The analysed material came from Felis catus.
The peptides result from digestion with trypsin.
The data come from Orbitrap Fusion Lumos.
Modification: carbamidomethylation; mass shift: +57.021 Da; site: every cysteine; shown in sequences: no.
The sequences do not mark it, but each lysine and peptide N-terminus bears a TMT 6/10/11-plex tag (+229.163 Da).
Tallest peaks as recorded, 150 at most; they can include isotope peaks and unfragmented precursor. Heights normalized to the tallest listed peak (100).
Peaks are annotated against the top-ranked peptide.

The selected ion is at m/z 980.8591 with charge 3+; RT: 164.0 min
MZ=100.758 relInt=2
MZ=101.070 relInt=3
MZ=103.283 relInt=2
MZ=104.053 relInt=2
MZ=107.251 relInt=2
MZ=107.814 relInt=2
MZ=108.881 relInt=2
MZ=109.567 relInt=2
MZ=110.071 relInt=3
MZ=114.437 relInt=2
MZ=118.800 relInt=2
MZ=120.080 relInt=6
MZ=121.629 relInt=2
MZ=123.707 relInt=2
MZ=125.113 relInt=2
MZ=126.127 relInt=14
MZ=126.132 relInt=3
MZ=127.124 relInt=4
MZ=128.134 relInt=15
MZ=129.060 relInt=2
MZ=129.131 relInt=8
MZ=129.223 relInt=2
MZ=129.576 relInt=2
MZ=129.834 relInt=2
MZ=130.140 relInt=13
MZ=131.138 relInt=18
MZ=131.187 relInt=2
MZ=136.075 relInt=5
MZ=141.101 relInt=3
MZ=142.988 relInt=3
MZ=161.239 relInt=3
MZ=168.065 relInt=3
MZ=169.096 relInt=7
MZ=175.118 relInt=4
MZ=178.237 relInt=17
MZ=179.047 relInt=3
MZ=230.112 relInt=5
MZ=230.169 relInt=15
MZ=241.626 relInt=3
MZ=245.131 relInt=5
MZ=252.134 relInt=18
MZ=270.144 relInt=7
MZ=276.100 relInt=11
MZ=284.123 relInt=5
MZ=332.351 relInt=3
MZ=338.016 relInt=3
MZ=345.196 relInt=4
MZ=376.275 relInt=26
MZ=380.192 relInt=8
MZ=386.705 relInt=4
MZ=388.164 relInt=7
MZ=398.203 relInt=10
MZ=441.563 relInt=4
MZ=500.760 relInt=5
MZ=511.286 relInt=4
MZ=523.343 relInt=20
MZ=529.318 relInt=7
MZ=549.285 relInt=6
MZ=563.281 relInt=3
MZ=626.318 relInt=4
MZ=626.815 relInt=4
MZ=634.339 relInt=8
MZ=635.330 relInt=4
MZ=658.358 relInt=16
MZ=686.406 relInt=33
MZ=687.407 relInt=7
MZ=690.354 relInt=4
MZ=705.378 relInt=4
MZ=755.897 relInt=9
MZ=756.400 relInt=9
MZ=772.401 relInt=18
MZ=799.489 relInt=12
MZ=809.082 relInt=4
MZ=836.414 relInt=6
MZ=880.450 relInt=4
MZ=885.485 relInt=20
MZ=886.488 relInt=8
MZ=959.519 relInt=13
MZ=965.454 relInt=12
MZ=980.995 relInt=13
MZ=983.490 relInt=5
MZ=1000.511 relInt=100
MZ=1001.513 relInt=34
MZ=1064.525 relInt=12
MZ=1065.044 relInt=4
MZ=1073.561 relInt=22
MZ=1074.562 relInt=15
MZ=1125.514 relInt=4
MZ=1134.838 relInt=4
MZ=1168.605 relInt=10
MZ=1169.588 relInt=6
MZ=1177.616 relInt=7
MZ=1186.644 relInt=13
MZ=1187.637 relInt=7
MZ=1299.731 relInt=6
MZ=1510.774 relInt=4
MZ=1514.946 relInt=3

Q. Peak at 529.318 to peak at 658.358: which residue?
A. A difference of 129.040 is observed; it matches glutamate (E), residue mass 129.043.

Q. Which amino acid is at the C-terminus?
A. Lysine, symbol K.

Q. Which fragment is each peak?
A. Imm-Q 101.070; Imm-M 104.053; Imm-F 120.080; reporter 126.127; reporter 126.132; reporter 127.124; reporter 128.134; reporter 129.131; reporter 130.140; reporter 131.138; Imm-Y 136.075; PA-CO internal 141.101; PA internal 169.096; TQ internal 230.112; intact tag 230.169; IM internal 245.131; PAT-H2O internal 252.134; PAT internal 270.144; DPA internal 284.123; b1 345.196; y1 376.275; LNC internal 388.164; PATQ internal 398.203; PATQI internal 511.286; y2 523.343; b3 529.318; b4 658.358; y3 686.406; y3 M+1 687.407; b5 772.401; y4 799.489; b6 885.485; b6 M+1 886.488; y5 959.519; b7-NH3 983.490; b7 1000.511; b7 M+1 1001.513; y6 1073.561; y6 M+1 1074.562; b9 1168.605; y7 1186.644; y7 M+1 1187.637; y8 1299.731

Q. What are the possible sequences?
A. {"DALENIDPATQIMILNCIYFK": "99%"}